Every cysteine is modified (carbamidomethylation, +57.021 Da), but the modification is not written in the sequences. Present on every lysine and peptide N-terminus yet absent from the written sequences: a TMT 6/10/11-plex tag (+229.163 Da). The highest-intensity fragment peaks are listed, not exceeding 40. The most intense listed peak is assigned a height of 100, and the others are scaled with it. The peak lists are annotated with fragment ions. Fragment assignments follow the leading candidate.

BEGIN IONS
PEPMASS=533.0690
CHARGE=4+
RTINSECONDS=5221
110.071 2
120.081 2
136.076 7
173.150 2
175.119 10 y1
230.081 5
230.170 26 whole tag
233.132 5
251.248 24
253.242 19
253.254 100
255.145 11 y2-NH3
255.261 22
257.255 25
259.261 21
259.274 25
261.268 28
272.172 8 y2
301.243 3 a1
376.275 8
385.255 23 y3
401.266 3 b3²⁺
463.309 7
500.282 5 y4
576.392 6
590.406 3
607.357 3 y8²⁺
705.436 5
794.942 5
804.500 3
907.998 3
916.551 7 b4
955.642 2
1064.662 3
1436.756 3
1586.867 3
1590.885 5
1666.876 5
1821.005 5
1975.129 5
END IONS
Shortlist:
1. VKDDKNLEDIPR, 99%
Chemical formula: C85[13C]12H164N21[15N]3O28 | Share of listed intensity explained: 21% | Cleavages seen: 6 of 11 | Source protein: 26S proteasome regulatory subunit N5 (MGAL_10B047561, A0A8B6H6R5) | Species: Mytilus galloprovincialis | Neutral mass: 2128.247 Da | Order not fixed by the main ion series: V1-D3, K5-E8

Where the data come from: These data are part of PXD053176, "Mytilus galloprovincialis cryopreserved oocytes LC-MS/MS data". Organism of origin: Mytilus galloprovincialis. Conditions of this sample: material: oocytes; multiplexed conditions: seawater control, DMSO 1.5 M, ethylene glycol 1.5 M, each cryoprotectant with flash freezing or monitored slow freezing; fraction: 4. The proteins had been digested by trypsin. The instrument was LTQ Orbitrap Elite.